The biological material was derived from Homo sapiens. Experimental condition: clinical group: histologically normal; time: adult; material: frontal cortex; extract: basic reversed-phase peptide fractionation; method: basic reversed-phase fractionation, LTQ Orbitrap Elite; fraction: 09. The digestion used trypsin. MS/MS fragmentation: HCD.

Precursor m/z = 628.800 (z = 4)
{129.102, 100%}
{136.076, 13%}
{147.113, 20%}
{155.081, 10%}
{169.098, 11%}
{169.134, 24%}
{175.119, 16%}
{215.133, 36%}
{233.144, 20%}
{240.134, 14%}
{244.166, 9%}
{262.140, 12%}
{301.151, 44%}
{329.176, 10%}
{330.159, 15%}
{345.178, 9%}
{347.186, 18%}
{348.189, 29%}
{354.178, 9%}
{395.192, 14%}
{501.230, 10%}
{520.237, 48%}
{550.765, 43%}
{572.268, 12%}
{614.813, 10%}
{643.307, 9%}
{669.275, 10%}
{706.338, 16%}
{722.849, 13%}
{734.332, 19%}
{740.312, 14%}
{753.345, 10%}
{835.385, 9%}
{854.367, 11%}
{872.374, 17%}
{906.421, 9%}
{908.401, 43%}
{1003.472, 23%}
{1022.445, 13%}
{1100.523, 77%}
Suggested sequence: GGKEEAAGDGPVSEKPPAESVGN(deam)GGSK - confident
Modified residues: deamidation on N23
Taxon: Homo sapiens
Measured neutral mass: 2511.171 Da
Order taken from the database: G1-E5, G8-G10, P11-V12, S13-E14, S20-V21, G22-N23, G24-S26
Peak annotations: {"y1-H2O": 129.10, "y1": 147.11, "int. GP": 155.08, "int. PA": 169.10, "y7-H2O²⁺": 301.15, "int. SEK": 345.18, "y4": 348.19, "b4-H2O": 354.18, "int. PPAE": 395.19, "b5": 501.23, "y6": 520.24, "y12²⁺": 550.77, "b6": 572.27, "y13²⁺": 614.81, "b7": 643.31, "y8": 706.34, "y15²⁺": 722.85, "y9": 835.39, "b10-H2O": 854.37, "b10": 872.37, "y10": 906.42, "y11": 1003.47, "y12": 1100.52}